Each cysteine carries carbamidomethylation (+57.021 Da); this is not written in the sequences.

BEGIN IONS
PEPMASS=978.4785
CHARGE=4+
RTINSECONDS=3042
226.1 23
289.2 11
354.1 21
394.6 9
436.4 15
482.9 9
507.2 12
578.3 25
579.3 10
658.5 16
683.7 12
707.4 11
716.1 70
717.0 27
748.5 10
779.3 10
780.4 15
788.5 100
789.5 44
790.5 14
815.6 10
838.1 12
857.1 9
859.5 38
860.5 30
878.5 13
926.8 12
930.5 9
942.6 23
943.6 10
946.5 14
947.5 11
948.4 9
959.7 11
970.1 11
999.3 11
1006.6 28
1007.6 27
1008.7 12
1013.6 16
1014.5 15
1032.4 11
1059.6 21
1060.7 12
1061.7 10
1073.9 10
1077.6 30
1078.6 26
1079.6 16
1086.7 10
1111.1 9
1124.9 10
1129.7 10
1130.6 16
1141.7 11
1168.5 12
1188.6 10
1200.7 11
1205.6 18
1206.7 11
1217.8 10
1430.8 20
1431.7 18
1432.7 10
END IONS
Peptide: VDKETLEMLASLGM[+15.9949]SDTSGISAVEPQQAM[+15.9949]APIAAFGGR
Estimated probability: 90%
Elemental formula: C165H272N44O59S3
Monoisotopic mass: 3909.8798 Da
Bond coverage: 16 of 37
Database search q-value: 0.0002
Organism: Arabidopsis thaliana
Measured neutral mass: 3909.885 Da
Peak annotations: 289.2 -> y3, 436.4 -> y4, 507.2 -> y5, 578.3 -> y6, 788.5 -> y8, 859.5 -> y9, 1006.6 -> y10, 1077.6 -> y11, 1205.6 -> y12, 1430.8 -> y14, 716.1 -> y14(2+), 780.4 -> y15(2+), 815.6 -> b7, 946.5 -> b8, 1059.6 -> b9, 1130.6 -> b10, 1217.8 -> b11, 1188.6 -> y12-17, 579.3 -> y6 13C, 789.5 -> y8 13C, 1060.7 -> b9 13C, 1078.6 -> y11 13C, 1206.7 -> y12 13C, 1431.7 -> y14 13C

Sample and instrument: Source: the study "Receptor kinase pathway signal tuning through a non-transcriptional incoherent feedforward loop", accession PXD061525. Species sampled: Arabidopsis thaliana. Sample conditions: treatment: CLE45 peptide; material: roots; dose: 20 nM; time: 3 h treatment; extract: anti-GFP immunoprecipitate, gel lane 15-250 kDa. Digestion protease: trypsin. MS/MS acquired on Orbitrap Fusion. Expect fragment mass errors of up to 0.5 m/z.